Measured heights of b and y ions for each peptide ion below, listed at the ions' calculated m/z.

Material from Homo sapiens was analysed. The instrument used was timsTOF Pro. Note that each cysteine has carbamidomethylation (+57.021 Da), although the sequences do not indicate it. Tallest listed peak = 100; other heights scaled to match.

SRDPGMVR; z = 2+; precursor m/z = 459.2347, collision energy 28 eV
	244.140=42% [b2]
	359.167=26% [b3]
	405.228=27% [y3]
	462.249=22% [y4]
	513.242=42% [b5]
	559.302=100% [y5]
	644.282=28% [b6]
	674.329=58% [y6]

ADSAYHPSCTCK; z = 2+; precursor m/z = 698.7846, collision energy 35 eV
	274.103=45% [b3]
	345.140=29% [b4]
	408.191=32% [y3]
	645.263=26% [b6]
	655.254=58% [y5]
	742.315=26% [b7]
	752.307=100% [y6]
	889.365=33% [y7]
	1052.429=20% [y8]
	1250.457=16% [b11]

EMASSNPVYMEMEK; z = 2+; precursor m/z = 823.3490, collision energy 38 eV
	536.238=74% [y4]
	667.279=100% [y5]
	816.356=54% [b8]
	830.342=69% [y6]
	929.411=23% [y7]
	1026.464=33% [y8]
	1140.506=50% [y9]
	1227.538=61% [y10]
	1314.570=46% [y11]
	1370.542=68% [b12]

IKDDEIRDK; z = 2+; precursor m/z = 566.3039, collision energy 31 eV
	418.241=100% [y3]
	472.240=39% [b4]
	531.325=46% [y4]
	660.367=23% [y5]
	775.394=33% [y6]
	890.421=60% [y7]
	985.495=33% [b8]

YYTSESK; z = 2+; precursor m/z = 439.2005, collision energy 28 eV
	234.145=93% [y2]
	363.187=57% [y3]
	450.219=100% [y4]
	551.267=93% [y5]
	714.330=47% [y6]

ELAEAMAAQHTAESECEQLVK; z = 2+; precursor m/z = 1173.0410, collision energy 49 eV
	246.181=100% [y2]
	514.251=47% [b5]
	616.366=59% [y5]
	645.291=56% [b6]
	716.328=49% [b7]
	787.365=19% [b8]
	915.424=91% [b9]
	992.472=87% [y8]
	1052.483=94% [b10]
	1121.514=22% [y9]
	1192.551=46% [y10]
	1224.568=50% [b12]
	1430.658=34% [y12]
	1558.717=29% [y13]
	1629.754=71% [y14]

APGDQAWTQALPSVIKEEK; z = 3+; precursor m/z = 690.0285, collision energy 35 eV
	405.198=66% [y3]
	465.269=97% [y8(2+)]
	469.204=17% [b5]
	521.811=65% [y9(2+)]
	533.293=64% [y4]
	540.241=97% [b6]
	646.377=77% [y5]
	726.321=90% [b7]
	745.445=21% [y6]
	827.368=22% [b8]
	832.444=87% [b16(2+)]
	832.477=49% [y7]
	929.530=100% [y8]
	950.494=52% [y17(2+)]
	955.427=51% [b9]
	1026.464=88% [b10]
	1042.614=44% [y9]
	1113.651=41% [y10]
	1139.548=56% [b11]
	1241.710=15% [y11]